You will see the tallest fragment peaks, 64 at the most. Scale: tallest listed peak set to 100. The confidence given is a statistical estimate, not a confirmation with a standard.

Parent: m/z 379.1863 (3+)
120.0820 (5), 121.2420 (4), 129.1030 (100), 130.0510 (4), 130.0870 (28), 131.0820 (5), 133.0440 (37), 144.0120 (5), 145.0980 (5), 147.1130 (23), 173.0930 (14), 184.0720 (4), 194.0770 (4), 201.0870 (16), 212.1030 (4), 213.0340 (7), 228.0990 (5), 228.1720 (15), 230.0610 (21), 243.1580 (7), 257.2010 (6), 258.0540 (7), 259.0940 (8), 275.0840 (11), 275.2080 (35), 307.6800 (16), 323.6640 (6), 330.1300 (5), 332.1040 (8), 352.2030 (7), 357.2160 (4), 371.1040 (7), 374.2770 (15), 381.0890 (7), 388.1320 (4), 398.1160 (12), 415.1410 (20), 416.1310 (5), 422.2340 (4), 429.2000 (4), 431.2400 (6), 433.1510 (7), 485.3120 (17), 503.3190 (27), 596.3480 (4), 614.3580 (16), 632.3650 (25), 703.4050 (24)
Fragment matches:
147.1130 y1+ +K
275.2080 y2+ +K
374.2770 y3+ +V
503.3190 y4+ +E
632.3650 y5+ +E
703.4050 y6+ +A
352.2030 y6++
431.2400 y8++ +GT
275.0840 b2+ +C(cam)N
332.1040 b3+ +G
433.1510 b4+ +T
129.1030 y1-H2O+
130.0870 y1-NH3+
485.3120 y4-H2O+
243.1580 y4-H2O++
614.3580 y5-H2O+
307.6800 y5-H2O++
422.2340 y8-H2O++
258.0540 b2-NH3+
415.1410 b4-H2O+
133.0440 a1+
145.0980 int. TA-CO
173.0930 int. TA
201.0870 int. AE
228.1720 int. VK
259.0940 int. EE
330.1300 int. AEE
357.2160 int. EVK
429.2000 int. AEEV
Rank 1: C(cam)NGTAEEVKK (high)
Elemental formula: C45H78N14O18S | Monoisotopic mass: 1134.5339 Da | Error: +2.8 ppm | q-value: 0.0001 | Protein's organism: Arabidopsis thaliana

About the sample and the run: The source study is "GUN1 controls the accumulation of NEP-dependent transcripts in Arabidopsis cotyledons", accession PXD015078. Source organism: Arabidopsis thaliana. Soluble protein extracts from 6-day-old seedlings grown on plates with or without the plastid translation inhibitor lincomycin were analysed by DDA proteomics to find chloroplast transit peptide fragments. Wild type and gun1 mutants were compared; the runs here are wild type (Col-0) only. Soluble proteins from ground 6 DAS seedlings in HEPES buffer, short SDS-PAGE, in-gel trypsin digestion; nanoLC on a 40 cm C18 column, 60 min gradient, Q Exactive HF DDA (top 30). The sample: strain: Col-0; genotype: wild type; material: seedlings (cotyledons); treatment: none (no lincomycin); time: 6 days after sowing; extract: soluble protein fraction. The protein sample was treated with trypsin for digestion.